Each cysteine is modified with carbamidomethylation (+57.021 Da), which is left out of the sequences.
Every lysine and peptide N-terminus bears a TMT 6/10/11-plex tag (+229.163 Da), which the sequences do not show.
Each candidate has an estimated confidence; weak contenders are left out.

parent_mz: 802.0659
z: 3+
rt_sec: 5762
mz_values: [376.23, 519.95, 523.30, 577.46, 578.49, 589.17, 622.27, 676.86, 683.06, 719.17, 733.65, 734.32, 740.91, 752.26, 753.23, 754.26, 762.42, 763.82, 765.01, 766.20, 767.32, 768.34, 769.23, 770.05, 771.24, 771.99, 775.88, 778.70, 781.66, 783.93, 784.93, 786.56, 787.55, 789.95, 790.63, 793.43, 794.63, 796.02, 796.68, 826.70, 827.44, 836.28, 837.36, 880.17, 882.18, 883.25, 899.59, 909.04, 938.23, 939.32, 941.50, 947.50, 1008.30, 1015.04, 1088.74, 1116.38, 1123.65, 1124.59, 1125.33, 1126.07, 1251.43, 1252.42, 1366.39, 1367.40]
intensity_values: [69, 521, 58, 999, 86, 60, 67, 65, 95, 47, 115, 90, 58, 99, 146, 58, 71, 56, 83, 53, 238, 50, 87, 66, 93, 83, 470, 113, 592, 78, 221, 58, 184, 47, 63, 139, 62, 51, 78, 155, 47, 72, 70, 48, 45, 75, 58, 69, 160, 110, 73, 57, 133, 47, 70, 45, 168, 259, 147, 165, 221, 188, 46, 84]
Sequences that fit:
1. CAQYWPTDDREMVFK (confidence 0.99)
Modifications: only the fixed ones; Calculated mass: 2403.1757 Da; Share of listed intensity explained: 41%; Backbone bonds with an ion: 10 of 14; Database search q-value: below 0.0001; Observed mass: 2403.176 Da; Stretches of unproven order: A2-Q3, P6-D8, R10-E11
Ions assigned: [(376.23, "y1"), (523.30, "y2"), (622.27, "y3"), (753.23, "y4"), (519.95, "y6++"), (577.46, "y7++"), (733.65, "y10++"), (1008.30, "y14++"), (589.17, "b3"), (752.26, "b4"), (938.23, "b5"), (1251.43, "b8"), (1366.39, "b9"), (941.50, "b13++"), (1015.04, "b14++"), (826.70, "y11++ or b11++"), (796.02, "parent-H2O+++"), (754.26, "y4 iso1"), (939.32, "b5 iso1"), (1252.42, "b8 iso1")]

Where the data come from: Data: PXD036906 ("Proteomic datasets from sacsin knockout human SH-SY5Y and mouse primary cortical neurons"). Origin (species): Mus musculus. Proteins were proteolysed with trypsin. How were the ions fragmented? By CID. Low-resolution MS/MS; allow 0.5 m/z on fragment masses.